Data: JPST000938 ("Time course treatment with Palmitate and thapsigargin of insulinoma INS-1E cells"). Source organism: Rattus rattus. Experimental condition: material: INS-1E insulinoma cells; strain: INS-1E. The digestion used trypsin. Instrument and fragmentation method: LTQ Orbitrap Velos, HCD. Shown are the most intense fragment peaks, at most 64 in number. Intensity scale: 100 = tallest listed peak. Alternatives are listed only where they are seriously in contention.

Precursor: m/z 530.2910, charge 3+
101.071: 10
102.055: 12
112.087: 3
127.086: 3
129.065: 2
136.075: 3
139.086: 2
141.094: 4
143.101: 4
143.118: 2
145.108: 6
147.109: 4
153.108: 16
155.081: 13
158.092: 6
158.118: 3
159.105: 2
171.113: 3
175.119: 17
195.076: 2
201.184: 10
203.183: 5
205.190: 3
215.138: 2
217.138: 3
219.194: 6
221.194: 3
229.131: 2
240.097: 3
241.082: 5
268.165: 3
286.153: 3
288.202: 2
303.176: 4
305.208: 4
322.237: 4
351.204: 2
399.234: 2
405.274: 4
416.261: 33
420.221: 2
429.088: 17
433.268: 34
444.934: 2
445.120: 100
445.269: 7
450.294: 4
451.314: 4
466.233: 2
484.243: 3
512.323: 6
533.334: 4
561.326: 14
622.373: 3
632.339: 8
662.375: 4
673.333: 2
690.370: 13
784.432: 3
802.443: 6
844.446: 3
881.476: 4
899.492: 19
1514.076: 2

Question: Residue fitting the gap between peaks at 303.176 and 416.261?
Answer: The peaks are 113.085 apart, matching leucine or isoleucine (L/I) with residue mass 113.084.

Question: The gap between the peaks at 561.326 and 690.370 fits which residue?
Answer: Gap: 129.044 | Match: glutamate (E) | Residue mass: 129.043

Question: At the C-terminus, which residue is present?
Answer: Arginine, i.e. R.

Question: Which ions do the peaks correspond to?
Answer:
175.119: y1 +R
303.176: y3 +GA
416.261: y4 +L
632.339: y6 +TD
802.443: y8 +GL
899.492: y9 +P
433.268: b1 +(itraq8)-Q
561.326: b2 +Q
690.370: b3 +E
844.446: b5 +PG
158.092: y1-NH3
229.131: y2-NH3
286.153: y3-NH3
399.234: y4-NH3
784.432: y8-H2O
881.476: y9-H2O
405.274: a1
533.334: a2
662.375: a3
268.165: internal PGL
484.243: internal PGLTD
101.071: imm. Q
102.055: imm. E
112.087: imm. R-NH3
305.208: cleaved tag

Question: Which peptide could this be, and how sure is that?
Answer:
- (itraq8)-QQEPGLTDLGAR	99%

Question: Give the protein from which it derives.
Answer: NCK-associated protein 5-like (Nckap5l, A0A0G2K5W1, Rattus norvegicus), residues 814 to 825; number of other genes with the same peptide: 1.

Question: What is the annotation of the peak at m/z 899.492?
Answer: The signal at m/z 899.492 corresponds to y9, namely the last 9 residues (PGLTDLGAR), charge 1+.

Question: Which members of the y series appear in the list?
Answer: y1, y3, y4, y6, y8 and y9.